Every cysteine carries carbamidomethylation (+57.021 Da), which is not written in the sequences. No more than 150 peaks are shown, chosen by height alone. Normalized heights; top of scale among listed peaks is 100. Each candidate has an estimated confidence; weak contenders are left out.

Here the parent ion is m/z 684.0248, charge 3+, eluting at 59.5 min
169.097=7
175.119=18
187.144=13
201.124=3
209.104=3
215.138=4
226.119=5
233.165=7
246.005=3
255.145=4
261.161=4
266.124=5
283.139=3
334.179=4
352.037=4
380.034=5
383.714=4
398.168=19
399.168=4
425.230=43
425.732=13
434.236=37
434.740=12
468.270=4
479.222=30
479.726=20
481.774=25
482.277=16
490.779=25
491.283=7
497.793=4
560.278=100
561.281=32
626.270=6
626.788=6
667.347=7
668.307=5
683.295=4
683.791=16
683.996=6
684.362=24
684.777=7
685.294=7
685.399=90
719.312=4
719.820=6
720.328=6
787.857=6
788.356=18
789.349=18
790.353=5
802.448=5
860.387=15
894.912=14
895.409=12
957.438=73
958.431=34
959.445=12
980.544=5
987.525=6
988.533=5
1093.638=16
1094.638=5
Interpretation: KTGATAHVTLIPAGGDPGSGSR (confidence 0.90)
Formula: C86H144N28O30
Monoisotopic mass: 2049.0603 Da
Explained intensity: 64%
Bond coverage: 9 of 21
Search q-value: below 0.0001
Precursor neutral mass: 2049.053 Da
Residues whose order the peaks leave open: K1-H7, G14-D16, P17-S21
Fragment assignments:
- 175.119: y1
- 560.278: y6
- 789.349: y9
- 860.387: y10
- 957.438: y11
- 479.222: y11++
- 667.347: b7
- 334.179: b7++
- 383.714: b8++
- 434.236: b9++
- 980.544: b10
- 490.779: b10++
- 1093.638: b11
- 425.230: b9-H2O++
- 481.774: b10-H2O++
- 169.097: internal PA
- 187.144: internal TL-CO
- 201.124: internal VT
- 209.104: internal AH
- 215.138: internal TL
- 226.119: internal PAG
- 283.139: internal PAGG
- 398.168: internal PAGGD
- 399.168: internal PAGGD iso1
- 425.732: b9-H2O++ iso1
- 434.740: b9++ iso1
- 479.726: y11++ iso1
- 482.277: b10-H2O++ iso1
- 491.283: b10++ iso1
- 561.281: y6 iso1
- 790.353: y9 iso1
- 1094.638: b11 iso1

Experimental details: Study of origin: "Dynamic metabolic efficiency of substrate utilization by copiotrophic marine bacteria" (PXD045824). The study covers Alteromonas macleodii and Ruegeria pomeroyi DSS-3. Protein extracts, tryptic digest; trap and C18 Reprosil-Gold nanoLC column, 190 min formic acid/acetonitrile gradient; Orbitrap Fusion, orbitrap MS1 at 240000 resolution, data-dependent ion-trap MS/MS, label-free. Sample details: strain: DSS-3; material: cells; medium: acetate. The proteins were cleaved with trypsin. For these measurements the instrument was Orbitrap Fusion.